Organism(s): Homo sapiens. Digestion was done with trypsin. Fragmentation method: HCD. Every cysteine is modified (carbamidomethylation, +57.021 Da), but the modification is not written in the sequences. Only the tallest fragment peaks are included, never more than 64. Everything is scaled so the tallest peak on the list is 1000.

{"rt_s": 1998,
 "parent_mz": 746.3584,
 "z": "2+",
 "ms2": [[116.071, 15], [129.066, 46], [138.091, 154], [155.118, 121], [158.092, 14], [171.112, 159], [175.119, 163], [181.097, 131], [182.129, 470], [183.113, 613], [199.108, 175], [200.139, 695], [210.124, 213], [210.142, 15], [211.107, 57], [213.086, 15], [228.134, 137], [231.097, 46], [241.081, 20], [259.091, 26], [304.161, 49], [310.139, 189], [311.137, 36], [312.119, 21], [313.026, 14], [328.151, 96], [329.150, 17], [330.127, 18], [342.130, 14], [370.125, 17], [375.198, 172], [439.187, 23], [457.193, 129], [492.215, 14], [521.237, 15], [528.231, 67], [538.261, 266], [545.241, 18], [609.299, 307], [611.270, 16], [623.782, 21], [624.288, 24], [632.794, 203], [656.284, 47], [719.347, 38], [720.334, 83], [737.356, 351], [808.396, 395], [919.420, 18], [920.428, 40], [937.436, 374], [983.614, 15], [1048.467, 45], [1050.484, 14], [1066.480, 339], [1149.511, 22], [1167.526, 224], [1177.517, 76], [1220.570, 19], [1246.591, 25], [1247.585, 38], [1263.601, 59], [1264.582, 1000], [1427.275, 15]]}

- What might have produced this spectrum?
  QVPTEQ(deam)AQAYAER
Conf.: secure, 99%

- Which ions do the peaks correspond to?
  158.092 y1-NH3
171.112 PT-CO internal
175.119 y1
181.097 PT-H2O internal
199.108 PT internal
200.139 a2
210.124 b2-H2O
211.107 b2-NH3
213.086 TE-H2O internal
228.134 b2
231.097 TE internal
241.081 EQ(deam)-H2O internal
259.091 EQ(deam) internal
304.161 y2
310.139 PTE-H2O internal
312.119 EQ(deam)A-H2O internal
328.151 PTE internal
330.127 EQ(deam)A internal
375.198 y3
457.193 PTEQ(deam) internal
521.237 y4-NH3
528.231 PTEQ(deam)A internal
538.261 y4
609.299 y5
623.782 y11-H2O²⁺
624.288 y11-H2O²⁺ M+1
632.794 y11²⁺
656.284 PTEQ(deam)AQ internal
719.347 y6-H2O
720.334 y6-NH3
737.356 y6
808.396 y7
919.420 y8-H2O
937.436 y8
1048.467 y9-H2O
1066.480 y9
1149.511 y10-H2O
1167.526 y10
1264.582 y11

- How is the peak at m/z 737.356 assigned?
  m/z 737.356 represents y6, namely the last 6 residues (QAYAER), charge 1+.

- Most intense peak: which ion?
  It is y11 at m/z 1264.582: the last 11 residues (PTEQAQAYAER), charge 1+.

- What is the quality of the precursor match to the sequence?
  Using the theoretical m/z of 746.3573, one obtains an error of +1.4 ppm.